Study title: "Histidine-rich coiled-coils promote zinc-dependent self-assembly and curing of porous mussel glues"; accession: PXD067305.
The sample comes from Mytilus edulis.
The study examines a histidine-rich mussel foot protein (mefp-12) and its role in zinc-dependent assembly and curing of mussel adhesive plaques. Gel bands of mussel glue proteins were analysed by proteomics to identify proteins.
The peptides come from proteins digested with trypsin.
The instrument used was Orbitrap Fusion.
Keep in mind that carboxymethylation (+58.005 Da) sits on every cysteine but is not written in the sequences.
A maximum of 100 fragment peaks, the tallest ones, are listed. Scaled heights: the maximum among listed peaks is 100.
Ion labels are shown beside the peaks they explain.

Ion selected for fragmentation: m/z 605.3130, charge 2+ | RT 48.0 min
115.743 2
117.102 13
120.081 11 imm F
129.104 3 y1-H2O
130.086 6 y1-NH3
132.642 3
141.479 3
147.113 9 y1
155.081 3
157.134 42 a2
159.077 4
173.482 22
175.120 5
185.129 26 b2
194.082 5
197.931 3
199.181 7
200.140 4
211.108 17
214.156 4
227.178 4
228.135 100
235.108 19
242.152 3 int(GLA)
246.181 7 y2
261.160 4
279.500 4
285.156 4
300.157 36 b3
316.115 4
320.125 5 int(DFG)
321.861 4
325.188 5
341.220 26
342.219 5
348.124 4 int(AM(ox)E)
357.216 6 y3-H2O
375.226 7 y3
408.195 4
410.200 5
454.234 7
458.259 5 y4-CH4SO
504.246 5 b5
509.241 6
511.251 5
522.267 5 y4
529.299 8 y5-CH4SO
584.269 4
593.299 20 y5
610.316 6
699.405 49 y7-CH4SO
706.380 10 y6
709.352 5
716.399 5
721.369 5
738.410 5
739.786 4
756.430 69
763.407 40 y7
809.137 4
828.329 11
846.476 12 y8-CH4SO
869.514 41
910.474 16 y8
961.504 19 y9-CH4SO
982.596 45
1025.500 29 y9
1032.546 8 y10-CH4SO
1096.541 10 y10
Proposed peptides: {"LADFGLAM(ox)EVK": "very high"}
PTMs: oxidation on M8 | Calculated mass: 1208.6111 Da | Share of listed intensity explained: 44% | Bonds covered: 10 of 10 | Taxon: Mytilus edulis | Measured neutral mass: 1208.611 Da | Order not shown by the fragments: none